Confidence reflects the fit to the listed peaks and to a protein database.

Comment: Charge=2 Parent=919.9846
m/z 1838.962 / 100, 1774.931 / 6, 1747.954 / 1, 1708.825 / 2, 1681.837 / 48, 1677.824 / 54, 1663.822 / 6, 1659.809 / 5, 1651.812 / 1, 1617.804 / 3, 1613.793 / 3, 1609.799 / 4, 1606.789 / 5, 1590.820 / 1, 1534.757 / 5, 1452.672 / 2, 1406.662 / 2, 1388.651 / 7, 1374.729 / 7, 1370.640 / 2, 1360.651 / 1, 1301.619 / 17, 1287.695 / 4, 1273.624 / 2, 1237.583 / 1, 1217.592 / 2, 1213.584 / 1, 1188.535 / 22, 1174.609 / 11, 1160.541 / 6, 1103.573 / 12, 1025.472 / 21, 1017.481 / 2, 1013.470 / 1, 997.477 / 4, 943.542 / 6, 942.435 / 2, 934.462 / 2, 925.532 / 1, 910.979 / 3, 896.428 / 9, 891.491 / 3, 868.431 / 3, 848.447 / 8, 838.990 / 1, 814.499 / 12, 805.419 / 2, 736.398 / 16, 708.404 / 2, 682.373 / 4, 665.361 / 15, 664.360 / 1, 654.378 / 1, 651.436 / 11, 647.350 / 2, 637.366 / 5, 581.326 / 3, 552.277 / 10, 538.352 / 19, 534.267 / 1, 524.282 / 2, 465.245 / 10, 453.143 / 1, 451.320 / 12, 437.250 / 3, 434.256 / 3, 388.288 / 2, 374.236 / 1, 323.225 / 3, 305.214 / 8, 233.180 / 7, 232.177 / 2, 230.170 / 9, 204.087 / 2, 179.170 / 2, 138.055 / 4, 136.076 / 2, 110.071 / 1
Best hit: [+304.2071]-C[+57.0215]SLAC[+57.0215]EYLSK[+304.2071]
Est. probability: 99%
Formula: C67[13C]14H133N15[15N]4O24S2; Calculated mass: 1837.9563 Da; Precursor mass error: -0.9 ppm; Explained intensity: 63%; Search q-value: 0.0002; Protein's organism: Rattus norvegicus; Residues the ladder does not order: none
Annotation: 136.08 -> Imm-Y, 305.21 -> whole tag, 437.25 -> a_1+, 451.32 -> y_1+, 453.14 -> internal C[+57.0215]EY, 465.25 -> b_1+, 524.28 -> a_2+, 534.27 -> b_2-H2O+, 538.35 -> y_2+, 552.28 -> b_2+, 637.37 -> a_3+, 647.35 -> b_3-H2O+, 651.44 -> y_3+, 665.36 -> b_3+, 708.40 -> a_4+, 736.40 -> b_4+, 814.50 -> y_4+, 868.43 -> a_5+, 896.43 -> b_5+, 910.98 -> p-H2O++, 925.53 -> y_5-H2O+, 943.54 -> y_5+, 997.48 -> a_6+, 1025.47 -> b_6+, 1103.57 -> y_6+, 1160.54 -> a_7+, 1174.61 -> y_7+, 1188.54 -> b_7+, 1273.62 -> a_8+, 1287.70 -> y_8+, 1301.62 -> b_8+, 1360.65 -> a_9+, 1370.64 -> b_9-H2O+, 1374.73 -> y_9+, 1388.65 -> b_9+, 1838.96 -> p+

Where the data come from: The sample material stems from Rattus norvegicus. Conditions of this sample: material: hippocampus; time: aged (70 weeks old at start); tmt mix: ethanol gavage and water gavage rats; fraction: 6. Digestion was done with trypsin. Run on Q Exactive HF.